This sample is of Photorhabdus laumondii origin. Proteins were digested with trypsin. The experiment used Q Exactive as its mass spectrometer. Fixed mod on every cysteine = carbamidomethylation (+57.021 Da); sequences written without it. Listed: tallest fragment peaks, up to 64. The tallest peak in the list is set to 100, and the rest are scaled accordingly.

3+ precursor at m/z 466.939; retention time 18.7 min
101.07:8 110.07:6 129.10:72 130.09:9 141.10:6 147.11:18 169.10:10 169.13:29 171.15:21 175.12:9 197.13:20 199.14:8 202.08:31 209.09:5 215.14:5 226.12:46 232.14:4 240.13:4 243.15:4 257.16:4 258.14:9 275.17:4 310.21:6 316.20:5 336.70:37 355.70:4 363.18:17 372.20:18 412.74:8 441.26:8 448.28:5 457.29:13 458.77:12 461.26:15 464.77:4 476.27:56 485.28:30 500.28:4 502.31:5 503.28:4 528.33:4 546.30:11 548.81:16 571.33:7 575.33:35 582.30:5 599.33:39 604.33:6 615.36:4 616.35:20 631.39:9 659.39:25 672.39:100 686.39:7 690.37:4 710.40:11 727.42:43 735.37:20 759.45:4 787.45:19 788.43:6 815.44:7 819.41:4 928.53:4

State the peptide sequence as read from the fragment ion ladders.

For precursor m/z 466.939 and charge 3+: neutral mass 1397.795 Da.

y series, read from the C-terminus, beginning at water plus a proton (19.018):
y1 175.12: +156.10 = R
y2 232.14: +57.02 = G
y3 363.18: +131.04 = M
y4 476.27: +113.09 = L/I
y5 575.33: +99.06 = V
y6 672.39: +97.06 = P
Gap between the last y ion and the whole peptide (MH+): 726.41 = an unread stretch

The b series is read from the N-terminus and starts from a proton (1.007):
b? 372.20: +371.19 = an unread stretch
b? 485.28: +113.08 = L/I
b? 599.33: +114.05 = N
b? 727.42: +128.09 = K

Together the steps give (371.19 Da)LNKPVLMGR, with each open stretch written as its mass. Any L could be I.

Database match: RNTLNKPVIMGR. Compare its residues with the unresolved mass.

RNT accounts for the 371.19 gap (calc. 371.192).
Peptide mass: 1397.793 Da (calculated).

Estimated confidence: confident
Fragment ions:
ion	m/z
y6	672.39
y4	476.27
b6	727.42
b5	599.33
y6²⁺	336.70
y5	575.33
b4	485.28
internal PV-CO	169.13
internal PV	197.13
b3	372.20
y3	363.18
precursor-NH3³⁺	461.26
a4	457.29
b6-NH3	710.40
y1	175.12
b7²⁺	412.74
internal PVIM	441.26
a5	571.33
b11-NH3²⁺	604.33
internal PVI	310.21
b5-NH3	582.30
internal TL	215.14
y2	232.14
b6-NH3²⁺	355.70
b4²⁺	243.15